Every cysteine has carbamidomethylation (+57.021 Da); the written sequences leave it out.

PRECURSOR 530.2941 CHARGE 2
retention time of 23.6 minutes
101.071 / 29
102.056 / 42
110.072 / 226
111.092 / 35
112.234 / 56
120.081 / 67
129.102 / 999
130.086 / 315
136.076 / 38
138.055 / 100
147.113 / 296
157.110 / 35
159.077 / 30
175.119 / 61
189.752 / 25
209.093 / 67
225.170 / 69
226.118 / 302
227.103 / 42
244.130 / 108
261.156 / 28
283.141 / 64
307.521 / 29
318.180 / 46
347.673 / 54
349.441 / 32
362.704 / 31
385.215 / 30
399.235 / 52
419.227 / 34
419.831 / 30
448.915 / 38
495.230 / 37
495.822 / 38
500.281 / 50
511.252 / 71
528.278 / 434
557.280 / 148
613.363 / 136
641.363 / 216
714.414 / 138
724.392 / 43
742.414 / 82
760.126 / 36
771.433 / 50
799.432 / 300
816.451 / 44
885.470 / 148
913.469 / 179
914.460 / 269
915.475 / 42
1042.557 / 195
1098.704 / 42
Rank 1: RIEELTGNK
Match confidence: 0.99
Calculated monoisotopic mass: 1058.5720 Da
Mass error: +1.5 ppm
Matched intensity: 59%
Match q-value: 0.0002
Protein: (R)-2-hydroxyglutaryl-CoA dehydratase subunit beta (TPE_0431, S5ZK33)
Position in protein: 181-189
Peak assignments: 147.113 is y1, 261.156 is y2, 318.180 is y3, 419.227 is y4, 399.235 is b3, 528.278 is b4, 641.363 is b5, 742.414 is b6, 799.432 is b7, 913.469 is b8, 129.102 is y1-H2O, 130.086 is y1-NH3, 244.130 is y2-NH3, 885.470 is y8-H2O, 511.252 is b4-NH3, 362.704 is b6-H2O²⁺, 500.281 is a4, 714.414 is a6, 771.433 is a7, 102.056 is E immonium

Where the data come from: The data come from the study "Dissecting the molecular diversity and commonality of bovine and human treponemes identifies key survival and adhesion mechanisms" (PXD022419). Proteins were digested with trypsin. Spectra from Q Exactive.